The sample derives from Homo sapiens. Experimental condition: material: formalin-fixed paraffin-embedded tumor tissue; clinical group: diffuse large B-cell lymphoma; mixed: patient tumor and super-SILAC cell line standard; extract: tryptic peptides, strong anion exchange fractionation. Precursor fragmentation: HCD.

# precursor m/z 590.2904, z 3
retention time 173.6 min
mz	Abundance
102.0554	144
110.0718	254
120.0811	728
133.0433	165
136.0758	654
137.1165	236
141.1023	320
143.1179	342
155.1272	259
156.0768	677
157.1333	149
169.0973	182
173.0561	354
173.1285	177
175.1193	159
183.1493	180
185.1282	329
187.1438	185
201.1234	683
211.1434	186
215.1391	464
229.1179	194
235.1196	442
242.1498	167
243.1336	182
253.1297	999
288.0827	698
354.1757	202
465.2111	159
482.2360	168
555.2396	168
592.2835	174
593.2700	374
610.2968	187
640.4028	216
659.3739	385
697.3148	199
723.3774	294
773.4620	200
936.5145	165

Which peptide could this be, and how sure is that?
DGDLATLC[Carbamidomethyl]SLLQQTPH (99%)

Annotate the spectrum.
110.0718 -> imm. H; 133.0433 -> imm. C(cam); 156.0768 -> y1; 173.0561 -> b2; 235.1196 -> y2-H2O; 253.1297 -> y2; 288.0827 -> b3; 354.1757 -> y3; 465.2111 -> y4-NH3; 482.2360 -> y4; 555.2396 -> b6-H2O; 592.2835 -> y5-H2O; 593.2700 -> y5-NH3; 610.2968 -> y5; 723.3774 -> y6

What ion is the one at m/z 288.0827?
The peak at m/z 288.0827 belongs to b3, i.e. the first 3 residues (DGD), charge 1+.

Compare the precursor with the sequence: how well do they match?
m/z (calc) = 590.2893; error = +1.8 ppm.

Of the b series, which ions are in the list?
b2 and b3.

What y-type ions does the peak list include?
y1, y2, y3, y4, y5 and y6.